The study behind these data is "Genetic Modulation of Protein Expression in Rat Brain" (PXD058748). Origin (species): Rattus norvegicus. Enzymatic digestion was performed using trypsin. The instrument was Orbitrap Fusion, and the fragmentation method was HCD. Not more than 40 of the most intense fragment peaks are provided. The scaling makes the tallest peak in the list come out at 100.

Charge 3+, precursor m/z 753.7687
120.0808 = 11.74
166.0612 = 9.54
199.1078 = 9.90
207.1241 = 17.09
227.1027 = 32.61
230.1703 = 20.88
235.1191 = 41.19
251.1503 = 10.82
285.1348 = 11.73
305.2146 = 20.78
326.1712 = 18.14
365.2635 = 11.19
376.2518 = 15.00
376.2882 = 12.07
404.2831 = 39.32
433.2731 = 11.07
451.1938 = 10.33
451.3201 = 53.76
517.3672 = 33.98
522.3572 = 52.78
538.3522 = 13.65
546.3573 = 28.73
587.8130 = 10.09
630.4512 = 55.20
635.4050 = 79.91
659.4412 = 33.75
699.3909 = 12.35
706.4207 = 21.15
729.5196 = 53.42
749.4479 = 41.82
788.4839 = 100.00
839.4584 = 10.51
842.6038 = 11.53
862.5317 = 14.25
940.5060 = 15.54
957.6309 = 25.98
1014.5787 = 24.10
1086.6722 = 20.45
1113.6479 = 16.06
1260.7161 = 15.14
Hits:
* [+304.2071]-AGLLEPEVFHLNPSK[+304.2071] 0.99
Modifications: a TMTpro tag on the N-terminus and a TMTpro tag on K15
Formula: C92[13C]14H169N21[15N]4O28
Calculated mass: 2258.2920 Da
Precursor error: -3.4 ppm
Taxon: Rattus norvegicus
Neutral mass: 2258.284 Da
Assignments:
- 788.4839: b(5)
- 635.4050: y(3)
- 451.3201: y(1)
- 749.4479: y(4)
- 659.4412: b(4)
- 227.1027: int. EP
- 546.3573: b(3)
- 1014.5787: b(7)
- 305.2146: cleaved tag
- 326.1712: int. PEV
- 1113.6479: b(8)
- 1260.7161: b(9)
- 376.2518: b(1)
- 862.5317: y(5)
- 538.3522: y(2)
- 699.3909: b(10)^2
- 120.0808: imm F
- 285.1348: int. FH
- 433.2731: b(2)
- 251.1503: int. HL
- 199.1078: int. EP-CO